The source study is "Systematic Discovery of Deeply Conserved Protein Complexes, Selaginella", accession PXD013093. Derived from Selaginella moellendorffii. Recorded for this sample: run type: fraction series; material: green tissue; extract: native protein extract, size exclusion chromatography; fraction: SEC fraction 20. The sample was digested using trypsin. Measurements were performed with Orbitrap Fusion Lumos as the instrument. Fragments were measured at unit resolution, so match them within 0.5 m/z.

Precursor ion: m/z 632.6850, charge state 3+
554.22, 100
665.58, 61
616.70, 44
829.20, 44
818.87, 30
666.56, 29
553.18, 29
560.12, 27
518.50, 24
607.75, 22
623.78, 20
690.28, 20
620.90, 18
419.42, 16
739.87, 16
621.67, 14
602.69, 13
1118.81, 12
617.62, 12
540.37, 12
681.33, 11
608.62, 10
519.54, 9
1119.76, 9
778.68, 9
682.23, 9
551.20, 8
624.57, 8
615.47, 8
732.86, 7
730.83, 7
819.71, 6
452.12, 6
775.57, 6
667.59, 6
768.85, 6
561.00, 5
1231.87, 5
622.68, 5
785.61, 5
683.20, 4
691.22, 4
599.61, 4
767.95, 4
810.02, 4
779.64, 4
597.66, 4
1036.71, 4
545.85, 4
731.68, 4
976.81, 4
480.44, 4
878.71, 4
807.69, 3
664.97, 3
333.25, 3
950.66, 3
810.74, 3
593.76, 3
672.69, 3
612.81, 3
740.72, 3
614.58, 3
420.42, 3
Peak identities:
y3	419.42
y3 13C	420.42
y4	518.50
y4 13C	519.54
b10-18^2	551.20
b10^2	560.12
b11-18^2	607.75
b6-18	615.47
b11^2	616.70
y5	665.58
y5 13C	666.56
b12^2	690.28
b13^2	739.87
y6	778.68
y6 13C	779.64
y14^2	818.87
b10	1118.81
b10 13C	1119.76
b11	1231.87
Possible sequences:
#1 LFTATVNKNEIFVFPR | very high
Mods: none
Elemental formula: C90H138N22O23
Precursor error: +1.4 ppm
Intensity explained: 45%
Cleavages seen: 5 of 15
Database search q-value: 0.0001